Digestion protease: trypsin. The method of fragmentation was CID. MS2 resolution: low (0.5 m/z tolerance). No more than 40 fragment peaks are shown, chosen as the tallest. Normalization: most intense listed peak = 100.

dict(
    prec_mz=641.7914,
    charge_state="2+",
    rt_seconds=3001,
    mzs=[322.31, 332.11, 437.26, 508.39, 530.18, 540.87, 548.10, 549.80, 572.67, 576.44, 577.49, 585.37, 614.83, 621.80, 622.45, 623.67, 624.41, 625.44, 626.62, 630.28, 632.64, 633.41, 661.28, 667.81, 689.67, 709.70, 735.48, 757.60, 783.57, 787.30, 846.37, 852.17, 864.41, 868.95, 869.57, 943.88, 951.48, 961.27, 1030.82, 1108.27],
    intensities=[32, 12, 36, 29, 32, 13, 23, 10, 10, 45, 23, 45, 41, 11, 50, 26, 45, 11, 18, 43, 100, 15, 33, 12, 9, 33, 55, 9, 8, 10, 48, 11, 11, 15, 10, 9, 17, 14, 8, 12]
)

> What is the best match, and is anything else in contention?
(ac)-AAM(ox)SELNADFR
Confidence in the match: 99%

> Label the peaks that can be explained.
632.64 → parent-H2O++
735.48 → y6+
622.45 → y5+
846.37 → b8+
585.37 → y10++
437.26 → y3+
661.28 → b6+
530.18 → b5-H2O+
322.31 → y2+
508.39 → y4+
548.10 → b5+
951.48 → y8+
961.27 → b9+
332.11 → b3+
1108.27 → b10+
864.41 → y7+
549.80 → y9++

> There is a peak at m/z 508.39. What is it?
At m/z 508.39 the ion is y4+, which denotes the last 4 residues (ADFR), charge 1+.

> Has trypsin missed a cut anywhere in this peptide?
Count: 0.

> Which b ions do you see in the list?
b3, b5, b6, b8, b9 and b10.

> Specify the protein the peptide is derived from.
Uncharacterized protein (A0A8W8M457), residues 41 to 51 (not unique: other genes encoding it, 2).